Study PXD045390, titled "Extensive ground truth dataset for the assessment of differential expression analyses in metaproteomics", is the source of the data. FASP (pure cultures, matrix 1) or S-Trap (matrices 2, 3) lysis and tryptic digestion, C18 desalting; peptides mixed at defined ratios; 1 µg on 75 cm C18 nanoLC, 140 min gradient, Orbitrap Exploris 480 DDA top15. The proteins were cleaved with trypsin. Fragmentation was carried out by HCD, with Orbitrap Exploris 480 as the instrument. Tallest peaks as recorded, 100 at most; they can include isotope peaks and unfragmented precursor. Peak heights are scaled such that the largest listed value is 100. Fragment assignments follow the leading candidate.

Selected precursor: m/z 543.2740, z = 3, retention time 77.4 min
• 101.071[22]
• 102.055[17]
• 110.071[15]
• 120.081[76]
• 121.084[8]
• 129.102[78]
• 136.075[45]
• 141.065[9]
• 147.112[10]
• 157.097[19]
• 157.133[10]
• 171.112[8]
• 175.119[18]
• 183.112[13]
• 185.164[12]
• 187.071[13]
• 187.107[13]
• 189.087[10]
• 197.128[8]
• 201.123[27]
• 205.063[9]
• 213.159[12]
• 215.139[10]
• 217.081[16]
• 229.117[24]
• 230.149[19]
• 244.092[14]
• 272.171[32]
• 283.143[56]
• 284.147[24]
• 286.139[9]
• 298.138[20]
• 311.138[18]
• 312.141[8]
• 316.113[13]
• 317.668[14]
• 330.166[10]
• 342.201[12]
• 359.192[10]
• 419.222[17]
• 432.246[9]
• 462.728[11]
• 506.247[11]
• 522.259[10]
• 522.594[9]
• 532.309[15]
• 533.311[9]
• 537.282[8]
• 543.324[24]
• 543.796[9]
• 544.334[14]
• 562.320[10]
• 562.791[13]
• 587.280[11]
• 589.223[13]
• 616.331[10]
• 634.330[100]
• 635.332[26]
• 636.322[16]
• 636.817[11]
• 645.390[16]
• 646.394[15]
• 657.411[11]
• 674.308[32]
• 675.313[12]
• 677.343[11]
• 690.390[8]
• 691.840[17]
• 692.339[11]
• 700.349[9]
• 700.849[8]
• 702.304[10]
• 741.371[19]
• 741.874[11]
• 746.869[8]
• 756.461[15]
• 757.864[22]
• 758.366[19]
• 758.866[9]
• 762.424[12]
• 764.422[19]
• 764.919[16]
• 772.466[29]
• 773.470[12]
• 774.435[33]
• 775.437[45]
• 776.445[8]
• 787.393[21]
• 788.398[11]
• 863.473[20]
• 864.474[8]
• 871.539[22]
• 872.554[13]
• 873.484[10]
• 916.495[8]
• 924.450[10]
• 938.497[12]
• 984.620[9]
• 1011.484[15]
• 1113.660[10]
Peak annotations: y1 = 175.119, y2 = 272.171, y5 = 587.280, y6 = 674.308, y7 = 787.393, y8 = 924.450, y8 2+ = 462.728, y9 = 1011.484, y9 2+ = 506.247, y10 2+ = 562.791, y11 2+ = 636.322, y12 2+ = 700.349, y13 2+ = 757.864, b2 = 229.117, y12-NH3 2+ = 691.840, a2 = 201.123, internal GEE = 316.113, imm Q = 101.071, imm E = 102.055, imm H = 110.071, imm F = 120.081, imm F isotope = 121.084, y6 isotope = 675.313, y12-NH3 2+ isotope = 692.339, y12 2+ isotope = 700.849, y13 2+ isotope = 758.366, y13 2+ 2nd isotope = 758.866, y7 isotope = 788.398
ID: LDQFLSHLSGEEPR
Match confidence: 99%
Competing matches: none
Mods: none
Monoisotopic mass: 1626.8002 Da
Share of listed intensity explained: 30%
Likely co-fragmented peptide: VGEEVEIVGIRPTTK (3+, m/z 542.97): y1 = 147.112, b2 = 157.097, b3 = 286.139, y7 = 772.466, y8 = 871.539, y9 = 984.620, y10 = 1113.660